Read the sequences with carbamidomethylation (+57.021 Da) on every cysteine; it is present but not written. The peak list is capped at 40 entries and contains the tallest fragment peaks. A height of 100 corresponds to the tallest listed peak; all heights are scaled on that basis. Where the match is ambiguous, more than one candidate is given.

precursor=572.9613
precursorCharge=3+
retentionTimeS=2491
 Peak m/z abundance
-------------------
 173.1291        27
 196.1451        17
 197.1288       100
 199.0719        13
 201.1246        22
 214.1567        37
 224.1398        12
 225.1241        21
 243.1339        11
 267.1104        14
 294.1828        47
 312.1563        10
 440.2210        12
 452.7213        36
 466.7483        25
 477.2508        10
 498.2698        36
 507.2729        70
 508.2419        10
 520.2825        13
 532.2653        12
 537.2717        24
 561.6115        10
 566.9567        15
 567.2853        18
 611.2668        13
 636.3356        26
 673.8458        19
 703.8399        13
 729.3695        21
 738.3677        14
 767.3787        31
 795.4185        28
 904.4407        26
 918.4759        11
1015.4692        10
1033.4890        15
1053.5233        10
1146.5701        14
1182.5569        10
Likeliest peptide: QLESILEHMVNEFK
P(correct): 99%
Runners-up: n/a
Modified residues: none; Precursor error: +4.0 ppm; Explained intensity: 60%; Cleavages seen: 9 of 13; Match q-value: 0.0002; Measured neutral mass: 1715.862 Da
Peak assignments:
mz,ion
294.1828,y2
537.2717,y4
636.3356,y5
767.3787,y6
904.4407,y7
452.7213,y7++
1033.4890,y8
1146.5701,y9
673.8458,y11++
738.3677,y12++
1015.4692,y8-H2O
508.2419,y8-H2O++
729.3695,y12-H2O++
224.1398,b2-H2O
225.1241,b2-NH3
440.2210,b4-H2O
466.7483,b8-H2O++
532.2653,b9-H2O++
703.8399,b12-NH3++
214.1567,a2
566.9567,precursor-H2O+++
567.2853,precursor-NH3+++
173.1291,SI-CO internal
201.1246,SI internal
243.1339,LE internal
267.1104,EH internal

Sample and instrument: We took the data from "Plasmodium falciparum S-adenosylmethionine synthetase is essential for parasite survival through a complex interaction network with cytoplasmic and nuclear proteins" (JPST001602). Recorded for this sample: organism: Plasmodium falciparum; strain: NF54; extract: streptavidin pull-down of biotinylated proteins; method: nanoLC-MS/MS Orbitrap Exploris 480 DDA positive mode. enzyme=trypsin. Peptides were fragmented with HCD.